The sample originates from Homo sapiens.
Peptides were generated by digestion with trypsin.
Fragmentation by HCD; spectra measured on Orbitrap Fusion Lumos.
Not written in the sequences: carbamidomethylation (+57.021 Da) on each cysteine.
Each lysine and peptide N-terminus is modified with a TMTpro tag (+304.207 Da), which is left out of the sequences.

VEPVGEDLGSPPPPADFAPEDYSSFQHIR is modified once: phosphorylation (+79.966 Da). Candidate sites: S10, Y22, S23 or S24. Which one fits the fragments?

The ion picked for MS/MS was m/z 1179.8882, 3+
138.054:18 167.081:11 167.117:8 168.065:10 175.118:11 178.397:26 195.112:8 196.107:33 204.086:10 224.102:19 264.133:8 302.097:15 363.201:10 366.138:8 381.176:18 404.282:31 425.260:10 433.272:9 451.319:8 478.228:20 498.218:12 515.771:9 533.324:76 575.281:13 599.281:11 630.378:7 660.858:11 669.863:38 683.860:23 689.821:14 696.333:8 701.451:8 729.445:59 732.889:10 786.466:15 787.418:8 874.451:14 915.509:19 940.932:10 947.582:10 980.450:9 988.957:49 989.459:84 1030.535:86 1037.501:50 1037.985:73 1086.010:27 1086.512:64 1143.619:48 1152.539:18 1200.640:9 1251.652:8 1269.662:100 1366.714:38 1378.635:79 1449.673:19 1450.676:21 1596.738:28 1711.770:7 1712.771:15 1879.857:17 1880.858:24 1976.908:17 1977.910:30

Fits S10, not Y22: y17++ at 988.957, y11 at 1378.635 and y13 at 1596.738. The signal assigned to y17++ at 988.957, y11 at 1378.635 and y13 at 1596.738 is compatible with S10 and not with S23. There is a fit between y17++ at 988.957, y11 at 1378.635 and y13 at 1596.738 and S10, and none between y17++ at 988.957, y11 at 1378.635 and y13 at 1596.738 and S24. The answer is S10, corresponding to VEPVGEDLGS(ph)PPPPADFAPEDYSSFQHIR.

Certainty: 0.99
Annotated peaks:
b10-H3PO4 1269.662
b7 1030.535
y17++ isotope 989.459
y11 1378.635
b2 533.324
y19++ isotope 1086.512
b4 729.445
y17++ 988.957
b8 1143.619
b11-H3PO4 1366.714
b1 404.282
y17 isotope 1977.910
y13 1596.738
y19++ 1086.010
y16 isotope 1880.858
y12 isotope 1450.676
internal-PPPAD 478.228
b6 915.509
y12 1449.673
internal-PPAD 381.176
y9 1152.539
y17 1976.908
y16 1879.857
internal-GED 302.097
b5 786.466
y11++ 689.821
y7 874.451
internal-PPPPAD 575.281
internal-PVGED 498.218
internal-PPADFA 599.281
y1 175.118
internal-PPPA 363.201
y3 425.260
b9 1200.640
y17-NH3++ 980.450
a4 701.451
internal-PP-CO 167.117
y6 787.418
internal-PP 195.112
y14 1711.770
b3 630.378